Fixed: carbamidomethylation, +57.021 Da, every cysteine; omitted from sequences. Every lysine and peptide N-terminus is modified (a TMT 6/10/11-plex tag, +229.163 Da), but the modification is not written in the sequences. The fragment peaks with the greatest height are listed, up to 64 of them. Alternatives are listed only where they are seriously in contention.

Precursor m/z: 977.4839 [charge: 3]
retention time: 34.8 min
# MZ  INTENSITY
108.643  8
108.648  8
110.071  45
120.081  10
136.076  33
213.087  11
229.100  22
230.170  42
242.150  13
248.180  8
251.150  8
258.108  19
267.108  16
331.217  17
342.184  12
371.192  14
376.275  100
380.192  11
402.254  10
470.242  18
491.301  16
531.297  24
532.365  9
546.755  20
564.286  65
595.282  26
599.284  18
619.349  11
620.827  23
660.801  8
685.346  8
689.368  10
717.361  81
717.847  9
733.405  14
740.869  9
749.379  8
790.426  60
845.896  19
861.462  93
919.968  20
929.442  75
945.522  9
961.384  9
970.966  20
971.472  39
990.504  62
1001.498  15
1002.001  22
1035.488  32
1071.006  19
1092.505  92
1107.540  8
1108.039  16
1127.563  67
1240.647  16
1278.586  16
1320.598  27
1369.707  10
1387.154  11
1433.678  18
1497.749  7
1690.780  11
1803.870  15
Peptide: TAEGEPDYPMIQEIHEAGNQDK
Chance of being right: 0.99
Other possibilities: none found
PTMs: only the fixed ones | Share of listed intensity explained: 88%
What each peak is:
- y1, 376.275
- y6, 861.462
- b8, 1092.505
- b5, 717.361
- b7, 929.442
- y8, 1127.563
- y8++, 564.286
- y7, 990.504
- y5, 790.426
- imm. H, 110.071
- whole tag, 230.170
- p-H2O+++, 971.472
- imm. Y, 136.076
- b16++, 1035.488
- b10, 1320.598
- b3, 531.297
- y9++, 620.827
- y15++ iso1, 1002.001
- int(PM), 229.100
- b15++, 970.966
- y14++, 919.968
- b17++, 1071.006
- int(QE), 258.108
- int(PMIQE), 599.284
- int(PMIQ), 470.242
- b11, 1433.678
- b1, 331.217
- y2, 491.301
- y17++ iso1, 1108.039
- int(HE), 267.108
- y9, 1240.647
- b14, 1803.870
- y15++, 1001.498
- int(IQE), 371.192
- y4, 733.405
- int(IQ), 242.150
- int(PMI), 342.184
- b13, 1690.780
- int(PD), 213.087
- int(EIH), 380.192
- b2, 402.254
- a5, 689.368
- y11-NH3++, 740.869
- y10++, 685.346
- int(IH), 251.150
- y11++, 749.379
- y17++, 1107.540
- y11, 1497.749

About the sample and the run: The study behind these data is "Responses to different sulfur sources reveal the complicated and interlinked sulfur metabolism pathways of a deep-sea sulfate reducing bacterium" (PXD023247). Sample source (organism): Oceanidesulfovibrio marinus. The sample: run type: fraction series; strain: CS1; material: cells. Protease: trypsin. Peptides were fragmented with HCD and the spectra were recorded on Q Exactive Plus.